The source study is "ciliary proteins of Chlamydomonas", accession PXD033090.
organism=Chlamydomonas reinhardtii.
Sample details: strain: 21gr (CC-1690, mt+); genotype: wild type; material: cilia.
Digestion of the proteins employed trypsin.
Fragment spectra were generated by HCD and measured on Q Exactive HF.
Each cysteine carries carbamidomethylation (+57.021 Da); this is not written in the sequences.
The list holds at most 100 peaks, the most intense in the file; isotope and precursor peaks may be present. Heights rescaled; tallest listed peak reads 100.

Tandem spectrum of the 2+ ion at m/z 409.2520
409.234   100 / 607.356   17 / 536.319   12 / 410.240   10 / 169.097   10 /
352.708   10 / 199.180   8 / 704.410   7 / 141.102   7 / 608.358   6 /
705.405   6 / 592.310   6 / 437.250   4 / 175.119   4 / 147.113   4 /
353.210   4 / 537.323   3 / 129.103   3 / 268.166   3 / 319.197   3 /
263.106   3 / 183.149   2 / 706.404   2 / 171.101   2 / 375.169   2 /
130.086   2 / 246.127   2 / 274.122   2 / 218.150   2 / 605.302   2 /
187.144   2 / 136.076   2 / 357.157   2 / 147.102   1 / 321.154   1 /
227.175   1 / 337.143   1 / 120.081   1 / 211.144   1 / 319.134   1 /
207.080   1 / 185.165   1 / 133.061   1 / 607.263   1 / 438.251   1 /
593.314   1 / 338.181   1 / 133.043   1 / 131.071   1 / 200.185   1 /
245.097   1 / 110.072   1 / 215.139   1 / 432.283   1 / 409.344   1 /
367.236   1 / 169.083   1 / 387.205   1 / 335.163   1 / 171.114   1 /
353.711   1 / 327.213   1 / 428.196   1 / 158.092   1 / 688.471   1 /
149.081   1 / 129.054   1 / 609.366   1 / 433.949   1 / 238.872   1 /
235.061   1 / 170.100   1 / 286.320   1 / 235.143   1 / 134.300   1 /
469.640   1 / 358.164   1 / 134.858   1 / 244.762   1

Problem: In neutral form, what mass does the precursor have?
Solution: 816.489 Da, found by subtracting 1.00728 from the m/z and multiplying the difference by 2.

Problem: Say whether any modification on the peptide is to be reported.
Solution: None.

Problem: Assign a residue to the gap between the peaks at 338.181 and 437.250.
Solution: The interval measures 99.069 and matches valine (V), residue mass 99.068.

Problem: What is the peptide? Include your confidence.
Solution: IPAVVYR (almost certain)

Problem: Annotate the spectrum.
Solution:
136.076: immonium Y
141.102: int PA-CO
158.092: y1-NH3
169.097: int PA
170.100: int PA M+1
171.114: int AV
175.119: y1
183.149: a2
211.144: b2
268.166: int PAV
321.154: y2-NH3
338.181: y2
352.708: y6++
353.210: y6++ M+1
353.711: y6++ M+2
367.236: int PAVV
437.250: y3
438.251: y3 M+1
536.319: y4
537.323: y4 M+1
607.356: y5
608.358: y5 M+1
609.366: y5 M+2
704.410: y6
Likely co-fragmented peptide: LLCLTAK (2+), giving y1 147.113, y2 218.150, b2 227.175, y3 319.197, b3 387.205, y4 432.283, y5 592.310